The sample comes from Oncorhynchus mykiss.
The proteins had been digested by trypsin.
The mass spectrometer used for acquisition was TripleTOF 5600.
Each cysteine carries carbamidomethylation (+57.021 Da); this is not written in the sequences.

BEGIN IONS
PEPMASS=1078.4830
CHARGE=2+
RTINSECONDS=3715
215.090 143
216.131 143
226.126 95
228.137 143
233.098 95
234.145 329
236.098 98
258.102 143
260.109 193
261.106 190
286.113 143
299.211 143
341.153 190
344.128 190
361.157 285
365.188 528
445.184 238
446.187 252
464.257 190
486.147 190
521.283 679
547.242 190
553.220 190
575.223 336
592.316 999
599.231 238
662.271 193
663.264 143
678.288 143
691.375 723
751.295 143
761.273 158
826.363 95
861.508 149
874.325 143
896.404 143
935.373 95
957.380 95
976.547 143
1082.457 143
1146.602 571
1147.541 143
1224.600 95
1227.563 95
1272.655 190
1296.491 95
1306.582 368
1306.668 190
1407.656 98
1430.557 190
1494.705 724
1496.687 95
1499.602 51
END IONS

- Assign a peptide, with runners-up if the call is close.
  {"AGMEWSSTCGNNGLVAGVMSK": 0.99}

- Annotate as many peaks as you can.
  216.13	y2-H2O
228.14	internal VAG
234.15	y2
260.11	b3
365.19	y3
464.26	y4
521.28	y5
575.22	b5
592.32	y6
662.27	b6
691.38	y7
861.51	y9
1146.60	y12
1407.66	y14
1494.71	y15

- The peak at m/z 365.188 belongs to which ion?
  You are looking at y3 at m/z 365.188, which corresponds to the last 3 residues (MSK), charge 1+.

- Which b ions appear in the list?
  b3, b5 and b6.

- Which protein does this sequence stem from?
  Dermatopontin (dpt, A0A8K9VFL0), residues 97 to 117.